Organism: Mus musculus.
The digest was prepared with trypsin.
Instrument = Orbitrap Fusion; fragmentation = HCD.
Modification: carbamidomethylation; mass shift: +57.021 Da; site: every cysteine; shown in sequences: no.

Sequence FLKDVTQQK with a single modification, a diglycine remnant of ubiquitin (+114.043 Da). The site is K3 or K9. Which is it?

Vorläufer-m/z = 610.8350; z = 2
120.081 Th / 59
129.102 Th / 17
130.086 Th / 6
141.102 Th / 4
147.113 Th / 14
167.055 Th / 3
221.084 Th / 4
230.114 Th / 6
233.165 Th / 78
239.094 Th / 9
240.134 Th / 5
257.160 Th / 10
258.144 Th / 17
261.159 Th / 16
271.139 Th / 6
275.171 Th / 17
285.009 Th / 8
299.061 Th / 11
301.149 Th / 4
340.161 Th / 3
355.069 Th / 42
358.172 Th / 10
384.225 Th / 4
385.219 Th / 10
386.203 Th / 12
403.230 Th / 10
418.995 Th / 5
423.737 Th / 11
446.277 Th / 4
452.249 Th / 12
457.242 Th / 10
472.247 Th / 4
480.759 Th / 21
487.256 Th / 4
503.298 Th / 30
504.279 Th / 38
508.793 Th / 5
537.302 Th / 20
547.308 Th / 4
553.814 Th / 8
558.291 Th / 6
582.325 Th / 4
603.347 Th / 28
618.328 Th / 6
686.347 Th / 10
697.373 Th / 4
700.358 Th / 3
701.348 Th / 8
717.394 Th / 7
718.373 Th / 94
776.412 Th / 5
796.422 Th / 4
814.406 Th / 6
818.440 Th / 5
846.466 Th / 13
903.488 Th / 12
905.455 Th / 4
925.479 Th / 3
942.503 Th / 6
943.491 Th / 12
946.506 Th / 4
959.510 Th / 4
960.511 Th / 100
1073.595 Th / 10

Localization to K3 is in line with y2 at 275.171, b3 at 503.298 and y6 at 718.373; localization to K9 is not. Site assignment: K3 (FLK[+114.0429]DVTQQK).

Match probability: 99%
Marked peaks: 147.113: y1 +K | 275.171: y2 +Q | 403.230: y3 +Q | 504.279: y4 +T | 603.347: y5 +V | 718.373: y6 +D | 960.511: y7 +K[+114.0429] | 480.759: y7^2+ | 1073.595: y8 +L | 537.302: y8^2+ | 261.159: b2 +FL | 503.298: b3 +K[+114.0429] | 618.328: b4 +D | 717.394: b5 +V | 818.440: b6 +T | 946.506: b7 +Q | 129.102: y1-H2O | 130.086: y1-NH3 | 257.160: y2-H2O | 258.144: y2-NH3 | 385.219: y3-H2O | 386.203: y3-NH3 | 487.256: y4-NH3 | 701.348: y6-NH3 | 942.503: y7-H2O | 943.491: y7-NH3 | 472.247: y7-NH3^2+ | 301.149: b4-NH3^2+ | 233.165: a2 | 230.114: internal TQ | 358.172: internal K[+114.0429]D | 457.242: internal K[+114.0429]DV | 558.291: internal K[+114.0429]DVT | 120.081: immonium F